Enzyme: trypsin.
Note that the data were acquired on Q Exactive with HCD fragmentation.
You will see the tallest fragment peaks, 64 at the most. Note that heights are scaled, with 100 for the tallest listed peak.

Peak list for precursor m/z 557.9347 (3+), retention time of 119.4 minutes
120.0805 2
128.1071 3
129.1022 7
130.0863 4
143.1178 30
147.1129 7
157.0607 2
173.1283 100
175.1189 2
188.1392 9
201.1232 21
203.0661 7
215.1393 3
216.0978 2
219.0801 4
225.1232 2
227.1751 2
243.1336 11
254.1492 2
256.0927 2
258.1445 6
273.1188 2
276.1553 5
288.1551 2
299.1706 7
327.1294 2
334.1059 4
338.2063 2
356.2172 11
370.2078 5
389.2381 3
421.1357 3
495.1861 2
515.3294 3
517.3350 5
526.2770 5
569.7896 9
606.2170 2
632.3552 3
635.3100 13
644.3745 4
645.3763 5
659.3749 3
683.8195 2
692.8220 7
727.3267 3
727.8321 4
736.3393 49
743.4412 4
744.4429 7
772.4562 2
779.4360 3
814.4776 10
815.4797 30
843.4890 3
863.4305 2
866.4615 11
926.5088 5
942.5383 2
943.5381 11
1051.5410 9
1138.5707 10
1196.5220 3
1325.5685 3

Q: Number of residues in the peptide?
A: The peptide is 15 residues long.

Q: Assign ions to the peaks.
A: y1 = 147.1129, y2 = 276.1553, y3 = 389.2381, y4 = 517.3350, y5 = 632.3552, y6 = 779.4360, y7 = 866.4615, y9 = 1051.5410, y9++ = 526.2770, y10 = 1138.5707, y10++ = 569.7896, y11++ = 635.3100, y12++ = 692.8220, y13++ = 736.3393, b2 = 201.1232, b3 = 288.1551, y1-H2O = 129.1022, y1-NH3 = 130.0863, y2-H2O = 258.1445, y12-H2O++ = 683.8195, y13-NH3++ = 727.8321, a2 = 173.1283, internal SD = 203.0661, internal IE-CO = 215.1393, internal QS = 216.0978, internal MS = 219.0801, internal IE-H2O = 225.1232, internal IE = 243.1336, internal SGQ = 273.1188, internal SDM = 334.1059, internal SDMS = 421.1357, imm(F) = 120.0805

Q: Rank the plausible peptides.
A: SLSDMSGQSFDKIEK
Confidence: 99%

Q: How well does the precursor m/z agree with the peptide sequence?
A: With a calculated m/z of 557.9347, the error comes to +0.1 ppm.

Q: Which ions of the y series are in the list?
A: y1, y2, y3, y4, y5, y6, y7, y9, y10, y11, y12 and y13.